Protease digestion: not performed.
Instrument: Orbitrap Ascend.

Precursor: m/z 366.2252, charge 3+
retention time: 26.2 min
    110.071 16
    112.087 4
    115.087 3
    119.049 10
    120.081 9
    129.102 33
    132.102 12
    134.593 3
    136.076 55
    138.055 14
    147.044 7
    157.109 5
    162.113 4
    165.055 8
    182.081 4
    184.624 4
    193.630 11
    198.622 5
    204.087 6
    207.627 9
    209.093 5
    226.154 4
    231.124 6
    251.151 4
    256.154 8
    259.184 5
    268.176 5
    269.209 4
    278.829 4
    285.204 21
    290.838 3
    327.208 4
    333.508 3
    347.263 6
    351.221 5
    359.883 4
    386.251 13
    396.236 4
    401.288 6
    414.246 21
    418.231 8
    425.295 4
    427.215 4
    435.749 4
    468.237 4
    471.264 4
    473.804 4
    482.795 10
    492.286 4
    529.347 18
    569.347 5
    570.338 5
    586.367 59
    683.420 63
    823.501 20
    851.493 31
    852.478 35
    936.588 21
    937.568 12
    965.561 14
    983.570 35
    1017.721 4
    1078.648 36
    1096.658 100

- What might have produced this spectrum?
  RKEPGQRLL
Chance of being right: 99%

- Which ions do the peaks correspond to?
  1096.658 [precursor]; 683.420 [y6]; 586.367 [y5]; 852.478 [b7]; 285.204 [b2]; 414.246 [b3]; 529.347 [y4]; 965.561 [b8]; 386.251 [a3]; 937.568 [a8]; 132.102 [y1]; 207.627 [b3^2+]; 256.154 [b4^2+]; 418.231 [b7-17^2+]; 401.288 [y3]; 268.176 [b2-17]; 198.622 [b3-18^2+]; 569.347 [y5-17]; 396.236 [b3-18]; 112.087 [imm R-17]; 134.593 [b2-17^2+]